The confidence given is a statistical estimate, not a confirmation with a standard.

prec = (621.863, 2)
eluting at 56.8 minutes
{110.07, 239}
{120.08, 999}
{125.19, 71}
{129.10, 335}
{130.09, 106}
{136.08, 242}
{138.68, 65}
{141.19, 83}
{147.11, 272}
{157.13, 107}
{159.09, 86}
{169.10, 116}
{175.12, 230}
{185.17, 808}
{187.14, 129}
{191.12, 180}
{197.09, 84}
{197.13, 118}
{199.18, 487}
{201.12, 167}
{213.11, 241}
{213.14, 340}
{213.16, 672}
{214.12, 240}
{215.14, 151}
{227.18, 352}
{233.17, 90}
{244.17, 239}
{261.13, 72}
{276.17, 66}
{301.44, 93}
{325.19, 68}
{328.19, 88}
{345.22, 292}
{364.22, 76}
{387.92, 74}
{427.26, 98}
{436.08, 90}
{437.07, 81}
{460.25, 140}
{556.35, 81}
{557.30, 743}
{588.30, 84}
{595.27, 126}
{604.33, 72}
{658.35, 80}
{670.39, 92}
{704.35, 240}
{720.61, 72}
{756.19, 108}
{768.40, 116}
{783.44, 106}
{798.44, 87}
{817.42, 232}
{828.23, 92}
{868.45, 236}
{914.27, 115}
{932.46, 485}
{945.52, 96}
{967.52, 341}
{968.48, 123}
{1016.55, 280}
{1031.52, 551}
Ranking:
1. LLAFQNAQLPK, secure, 99%
Elemental formula: C58H95N15O15
Bond coverage: 7 of 10
Taxon: Danio rerio
Precursor neutral mass: 1241.711 Da
Fragment ions:
  120.08 imm. F
  129.10 y1-H2O
  130.09 y1-NH3
  147.11 y1
  199.18 a2
  227.18 b2
  244.17 y2
  556.35 y5
  670.39 y6
  798.44 y7
  945.52 y8
  1016.55 y9

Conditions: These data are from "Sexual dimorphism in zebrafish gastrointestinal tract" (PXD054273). The analysed material came from Danio rerio. Sample details: material: gastrointestinal tract. The enzyme used for digestion was trypsin. Mass spectrometer: Q Exactive HF. Fragmentation method: HCD.